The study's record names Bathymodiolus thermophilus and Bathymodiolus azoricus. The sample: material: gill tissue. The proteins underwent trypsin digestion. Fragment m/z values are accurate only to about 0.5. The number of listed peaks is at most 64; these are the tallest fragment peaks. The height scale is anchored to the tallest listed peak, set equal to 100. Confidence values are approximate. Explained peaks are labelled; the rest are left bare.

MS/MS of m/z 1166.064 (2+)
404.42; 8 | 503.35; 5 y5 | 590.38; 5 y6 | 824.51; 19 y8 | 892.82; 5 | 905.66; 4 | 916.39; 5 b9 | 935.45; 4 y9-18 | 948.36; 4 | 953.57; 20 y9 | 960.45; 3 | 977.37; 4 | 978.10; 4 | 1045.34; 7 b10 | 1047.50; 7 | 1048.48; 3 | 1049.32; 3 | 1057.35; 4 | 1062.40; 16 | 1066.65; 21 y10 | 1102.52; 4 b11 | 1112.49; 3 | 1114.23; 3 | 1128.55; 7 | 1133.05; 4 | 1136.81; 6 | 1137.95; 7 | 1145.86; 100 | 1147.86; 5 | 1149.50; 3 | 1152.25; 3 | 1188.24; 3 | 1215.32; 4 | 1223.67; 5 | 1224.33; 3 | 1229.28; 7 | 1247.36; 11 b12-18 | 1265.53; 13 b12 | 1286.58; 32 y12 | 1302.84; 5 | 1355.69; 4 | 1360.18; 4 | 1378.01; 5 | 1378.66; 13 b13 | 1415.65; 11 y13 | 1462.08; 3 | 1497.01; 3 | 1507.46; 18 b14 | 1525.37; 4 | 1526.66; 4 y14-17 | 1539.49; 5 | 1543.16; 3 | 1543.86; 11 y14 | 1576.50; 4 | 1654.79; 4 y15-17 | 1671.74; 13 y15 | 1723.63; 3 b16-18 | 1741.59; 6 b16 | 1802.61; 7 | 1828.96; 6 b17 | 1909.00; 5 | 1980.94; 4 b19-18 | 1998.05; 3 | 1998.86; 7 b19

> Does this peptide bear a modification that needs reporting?
No, none.

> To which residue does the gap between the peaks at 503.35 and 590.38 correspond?
With a residue mass of 87.03, serine (S) matches the gap of 87.03.

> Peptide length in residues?
Its length is 22 residues.

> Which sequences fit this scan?
SAIASVMQQEGYIESFSVAGEK 0.99

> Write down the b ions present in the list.
b9, b10, b11, b12, b13, b14, b16, b17 and b19.

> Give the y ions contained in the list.
y5, y6, y8, y9, y10, y12, y13, y14 and y15.

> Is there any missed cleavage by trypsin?
Missed cleavages: none.